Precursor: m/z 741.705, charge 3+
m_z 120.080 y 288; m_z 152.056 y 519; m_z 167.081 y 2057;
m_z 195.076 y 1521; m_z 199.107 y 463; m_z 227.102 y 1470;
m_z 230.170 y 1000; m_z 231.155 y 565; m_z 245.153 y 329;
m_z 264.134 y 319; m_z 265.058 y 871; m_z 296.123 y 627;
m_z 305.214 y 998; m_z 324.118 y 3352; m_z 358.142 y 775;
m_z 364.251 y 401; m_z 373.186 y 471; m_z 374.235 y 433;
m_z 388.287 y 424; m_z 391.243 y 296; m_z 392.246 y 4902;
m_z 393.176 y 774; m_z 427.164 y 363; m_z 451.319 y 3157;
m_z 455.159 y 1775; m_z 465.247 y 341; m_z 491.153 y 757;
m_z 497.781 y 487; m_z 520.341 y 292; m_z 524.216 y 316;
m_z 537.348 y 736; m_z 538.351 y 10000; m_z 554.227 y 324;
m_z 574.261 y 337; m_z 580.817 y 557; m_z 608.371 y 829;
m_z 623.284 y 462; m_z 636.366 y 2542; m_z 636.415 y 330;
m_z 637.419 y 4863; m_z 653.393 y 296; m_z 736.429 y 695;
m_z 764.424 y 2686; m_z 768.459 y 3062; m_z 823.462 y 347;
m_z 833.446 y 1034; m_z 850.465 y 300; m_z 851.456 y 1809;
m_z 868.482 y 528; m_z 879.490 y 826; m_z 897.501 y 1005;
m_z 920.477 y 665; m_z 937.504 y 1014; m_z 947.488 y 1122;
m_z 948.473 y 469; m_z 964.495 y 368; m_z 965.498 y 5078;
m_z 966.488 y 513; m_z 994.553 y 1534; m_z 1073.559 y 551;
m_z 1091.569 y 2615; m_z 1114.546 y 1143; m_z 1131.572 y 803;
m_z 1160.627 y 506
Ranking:
1. [+304.2071]-SPFQSNPS[+79.9663]PEMVSK[+304.2071] (0.99)
Modifications: a TMTpro tag on the N-terminus, phosphorylation on S8 and a TMTpro tag on K14
Elemental formula: C82[13C]14H154N19[15N]4O32PS
Monoisotopic mass: 2222.0940 Da
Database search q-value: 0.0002
Source protein: AT-rich interactive domain-containing protein 4B (Arid4b, A2CG63)
Taxon: Mus musculus
Peak annotations: 451.319 y1, 538.351 y2, 637.419 y3, 768.459 y4, 897.501 y5, 994.553 y6, 497.781 y6²⁺, 392.246 b1, 636.366 b3, 764.424 b4, 851.456 b5, 965.498 b6, 520.341 y2-H2O, 879.490 y5-H2O, 1160.627 y8-H3PO4, 580.817 y8-H3PO4²⁺, 833.446 b5-H2O, 947.488 b6-H2O, 948.473 b6-NH3, 1131.572 b8-H3PO4, 364.251 a1, 608.371 a3, 736.429 a4, 823.462 a5, 937.504 a6, 199.107 internal PE-CO, 227.102 internal PE, 265.058 internal PS[+79.9663], 358.142 internal PEM, 373.186 internal PFQ, 491.153 internal PS[+79.9663]PE, 574.261 internal PFQSN, 120.080 imm(F), 305.214 cleaved tag

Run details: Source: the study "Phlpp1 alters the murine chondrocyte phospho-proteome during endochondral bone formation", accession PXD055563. Taxon: Mus musculus. Sample details: material: chondrocytes; extract: phosphopeptide enriched (Fe-NTA); fraction: 01. Cleaved with trypsin. Spectra from Orbitrap Fusion Lumos.